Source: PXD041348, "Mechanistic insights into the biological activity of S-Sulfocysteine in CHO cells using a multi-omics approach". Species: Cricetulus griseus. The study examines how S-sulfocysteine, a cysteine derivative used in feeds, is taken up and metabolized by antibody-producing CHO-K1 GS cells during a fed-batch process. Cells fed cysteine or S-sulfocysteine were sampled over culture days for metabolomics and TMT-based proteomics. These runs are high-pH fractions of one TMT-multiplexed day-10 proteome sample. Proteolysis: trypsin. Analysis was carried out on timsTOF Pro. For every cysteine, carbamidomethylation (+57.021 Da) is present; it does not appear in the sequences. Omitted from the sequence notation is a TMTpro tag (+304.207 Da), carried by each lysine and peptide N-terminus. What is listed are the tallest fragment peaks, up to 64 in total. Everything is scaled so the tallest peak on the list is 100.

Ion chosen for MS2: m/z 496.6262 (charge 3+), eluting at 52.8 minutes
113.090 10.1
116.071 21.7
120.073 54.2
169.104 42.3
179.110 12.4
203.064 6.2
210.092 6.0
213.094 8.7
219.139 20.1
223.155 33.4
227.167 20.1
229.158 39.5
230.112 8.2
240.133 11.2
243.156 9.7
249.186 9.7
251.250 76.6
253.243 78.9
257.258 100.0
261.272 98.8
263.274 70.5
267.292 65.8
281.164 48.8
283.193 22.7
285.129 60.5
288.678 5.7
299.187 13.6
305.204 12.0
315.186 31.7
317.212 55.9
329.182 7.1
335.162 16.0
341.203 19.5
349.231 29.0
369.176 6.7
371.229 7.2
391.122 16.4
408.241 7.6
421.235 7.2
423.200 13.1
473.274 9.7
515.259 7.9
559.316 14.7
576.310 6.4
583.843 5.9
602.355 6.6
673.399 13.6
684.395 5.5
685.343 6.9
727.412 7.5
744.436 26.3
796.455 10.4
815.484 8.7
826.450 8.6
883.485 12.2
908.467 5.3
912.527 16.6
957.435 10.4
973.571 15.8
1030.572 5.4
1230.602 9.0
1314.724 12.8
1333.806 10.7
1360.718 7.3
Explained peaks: 602.355: y6, 912.527: y10, 288.678: b2^2, 673.399: b3, 744.436: b4, 815.484: b5, 408.241: b5^2, 559.316: b2-NH3, 727.412: b4-NH3
Putative peptide: RDPAAASVAAVR
Est. probability: 30%
Also possible: none of these (70%)
Precursor neutral mass: 1486.857 Da